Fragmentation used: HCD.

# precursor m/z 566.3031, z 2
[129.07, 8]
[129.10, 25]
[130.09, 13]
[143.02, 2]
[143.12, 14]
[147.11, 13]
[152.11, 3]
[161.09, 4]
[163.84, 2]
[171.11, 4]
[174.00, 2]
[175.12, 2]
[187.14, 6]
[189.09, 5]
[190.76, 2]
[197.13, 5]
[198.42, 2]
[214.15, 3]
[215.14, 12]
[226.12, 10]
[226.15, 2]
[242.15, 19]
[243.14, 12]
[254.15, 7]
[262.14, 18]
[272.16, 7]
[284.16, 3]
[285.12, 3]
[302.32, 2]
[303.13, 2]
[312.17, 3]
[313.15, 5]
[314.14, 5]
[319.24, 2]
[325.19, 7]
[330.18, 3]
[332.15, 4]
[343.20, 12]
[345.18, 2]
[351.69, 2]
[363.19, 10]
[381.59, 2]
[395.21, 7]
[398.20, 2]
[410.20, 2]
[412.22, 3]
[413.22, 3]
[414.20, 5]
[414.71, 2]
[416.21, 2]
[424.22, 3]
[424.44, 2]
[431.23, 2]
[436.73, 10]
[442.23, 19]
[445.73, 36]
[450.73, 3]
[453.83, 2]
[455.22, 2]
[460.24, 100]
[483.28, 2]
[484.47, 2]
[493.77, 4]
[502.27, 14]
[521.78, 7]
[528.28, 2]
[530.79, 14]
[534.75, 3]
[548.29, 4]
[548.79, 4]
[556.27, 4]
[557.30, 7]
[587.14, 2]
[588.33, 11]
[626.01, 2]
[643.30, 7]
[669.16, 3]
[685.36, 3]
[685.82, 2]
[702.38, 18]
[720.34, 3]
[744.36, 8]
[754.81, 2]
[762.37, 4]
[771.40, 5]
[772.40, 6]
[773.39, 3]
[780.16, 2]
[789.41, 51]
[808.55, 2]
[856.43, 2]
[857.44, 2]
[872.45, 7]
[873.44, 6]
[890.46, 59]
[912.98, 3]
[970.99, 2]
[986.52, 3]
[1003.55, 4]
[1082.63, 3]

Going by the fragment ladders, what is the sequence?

A precursor at m/z 566.3031 with charge 2+ means a neutral mass of 1130.592 Da.

y-ion ladder, read starting at the C-terminus, from H2O plus a proton (19.018):
y1 147.11: +128.09 = K
y2 262.14: +115.03 = D
y3 363.19: +101.05 = T
y4 460.24: +97.05 = P
y5 588.33: +128.09 = K
y6 702.38: +114.05 = N
y7 789.41: +87.03 = S
y8 890.46: +101.05 = T
y9 1003.55: +113.09 = L/I
Last y ion to whole peptide (MH+): 128.05 = a gap that fits Q, or A + G (order open)

From the N-terminus, the b series, with one proton (1.007) as its origin:
b? 129.07: +128.06 = a gap that fits Q, or A + G (order open)
b? 242.15: +113.08 = L/I
b? 343.20: +101.05 = T

Combined: [128.06 Da]LTSNKPTDK. These steps give only the mass of each gap. I and L are not distinguished.

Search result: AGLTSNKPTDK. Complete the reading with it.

128.06: AG, 128.059 by calculation
Whole peptide: calculated 1130.593 Da, measured 1130.592.

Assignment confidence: secure, 99%
Interpreted peaks: b2 (129.07), y1-H2O (129.10), y1-NH3 (130.09), internal GL-CO (143.12), y1 (147.11), internal TS-CO (161.09), internal GL (171.11), internal LT-CO (187.14), internal TS (189.09), internal LT-H2O (197.13), a3 (214.15), internal LT (215.14), internal KP (226.15), b3 (242.15), internal NK (243.14), internal GLT-H2O (254.15), y2 (262.14), internal GLT (272.16), internal TSN-H2O (285.12), internal TSN (303.13), internal SNK-H2O (312.17), internal PTD (314.14), b4-H2O (325.19), internal SNK (330.18), b4 (343.20), y3-H2O (345.18), y6++ (351.69), y3 (363.19), y7++ (395.21), b5-H2O (412.22), internal LTSN (416.21), internal TSNK (431.23), y8-H2O++ (436.73), y4-H2O (442.23), y8++ (445.73), y4 (460.24), y9++ (502.27), y10-H2O++ (521.78), y10++ (530.79), precursor-H2O++ (557.30), y5 (588.33), y6-NH3 (685.36), y6 (702.38), y7-H2O (771.40), y7 (789.41), y8-H2O (872.45), y8 (890.46), y9-NH3 (986.52), y9 (1003.55)